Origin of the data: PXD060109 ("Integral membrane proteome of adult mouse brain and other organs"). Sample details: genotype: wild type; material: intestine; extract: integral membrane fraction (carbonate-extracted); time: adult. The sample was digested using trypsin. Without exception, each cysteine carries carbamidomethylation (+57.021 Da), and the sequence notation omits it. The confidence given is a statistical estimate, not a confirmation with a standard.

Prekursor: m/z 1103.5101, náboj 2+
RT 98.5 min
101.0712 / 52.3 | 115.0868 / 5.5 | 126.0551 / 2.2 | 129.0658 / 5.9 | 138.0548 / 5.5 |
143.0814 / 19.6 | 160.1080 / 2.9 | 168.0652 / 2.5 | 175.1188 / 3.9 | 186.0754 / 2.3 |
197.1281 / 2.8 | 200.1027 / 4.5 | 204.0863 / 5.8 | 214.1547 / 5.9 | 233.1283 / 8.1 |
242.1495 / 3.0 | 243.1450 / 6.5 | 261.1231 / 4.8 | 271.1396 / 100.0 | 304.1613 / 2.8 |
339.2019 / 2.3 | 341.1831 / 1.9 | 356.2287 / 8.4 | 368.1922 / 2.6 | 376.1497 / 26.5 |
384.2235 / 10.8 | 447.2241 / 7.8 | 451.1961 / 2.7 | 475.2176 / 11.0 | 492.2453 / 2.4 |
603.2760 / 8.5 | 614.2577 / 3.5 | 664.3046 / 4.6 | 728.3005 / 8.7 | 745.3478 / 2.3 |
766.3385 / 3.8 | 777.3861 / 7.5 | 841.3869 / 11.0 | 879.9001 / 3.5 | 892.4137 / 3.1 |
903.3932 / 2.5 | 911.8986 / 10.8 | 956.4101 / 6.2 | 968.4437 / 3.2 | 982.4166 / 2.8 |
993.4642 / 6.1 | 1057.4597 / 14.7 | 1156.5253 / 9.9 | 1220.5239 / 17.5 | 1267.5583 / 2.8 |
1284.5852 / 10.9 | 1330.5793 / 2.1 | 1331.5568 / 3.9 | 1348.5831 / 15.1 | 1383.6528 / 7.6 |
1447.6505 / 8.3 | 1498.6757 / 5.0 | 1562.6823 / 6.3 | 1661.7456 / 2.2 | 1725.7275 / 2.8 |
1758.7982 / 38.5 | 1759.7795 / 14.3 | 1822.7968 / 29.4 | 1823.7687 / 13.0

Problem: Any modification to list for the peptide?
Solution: Yes, this peptide carries oxidation on M16.

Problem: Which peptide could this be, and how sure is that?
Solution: AAQIPYDVQYTDINYM(ox)ER
Confidence: confident

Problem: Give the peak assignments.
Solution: 101.0712 [Q immonium], 115.0868 [a2], 143.0814 [b2], 175.1188 [y1], 200.1027 [int. AQ], 214.1547 [int. QI-CO], 233.1283 [int. PY-CO], 242.1495 [int. QI], 243.1450 [a3], 261.1231 [int. PY], 271.1396 [b3], 304.1613 [y2], 339.2019 [int. QIP], 356.2287 [a4], 376.1497 [int. PYD], 384.2235 [b4], 451.1961 [y3], 475.2176 [int. PYDV], 492.2453 [int. VQYT], 603.2760 [int. PYDVQ], 614.2577 [y4], 664.3046 [y5-CH4SO], 728.3005 [y5], 766.3385 [int. PYDVQY], 777.3861 [y6-CH4SO], 841.3869 [y6], 879.9001 [y14-CH4SO++], 892.4137 [y7-CH4SO], 903.3932 [y14-NH3++], 911.8986 [y14++], 956.4101 [y7], 968.4437 [y15++], 993.4642 [y8-CH4SO], 1057.4597 [y8], 1156.5253 [y9-CH4SO], 1220.5239 [y9], 1284.5852 [y10-CH4SO], 1330.5793 [y10-H2O], 1331.5568 [y10-NH3], 1348.5831 [y10], 1383.6528 [y11-CH4SO], 1447.6505 [y11], 1498.6757 [y12-CH4SO], 1562.6823 [y12], 1661.7456 [y13-CH4SO], 1725.7275 [y13], 1758.7982 [y14-CH4SO], 1822.7968 [y14]

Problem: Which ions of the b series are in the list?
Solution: b2, b3 and b4.

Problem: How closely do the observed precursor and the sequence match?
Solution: Since the calculated m/z is 1103.5097, the error works out to +0.4 ppm.

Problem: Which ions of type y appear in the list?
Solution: y1, y2, y3, y4, y5, y6, y7, y8, y9, y10, y11, y12, y13, y14 and y15.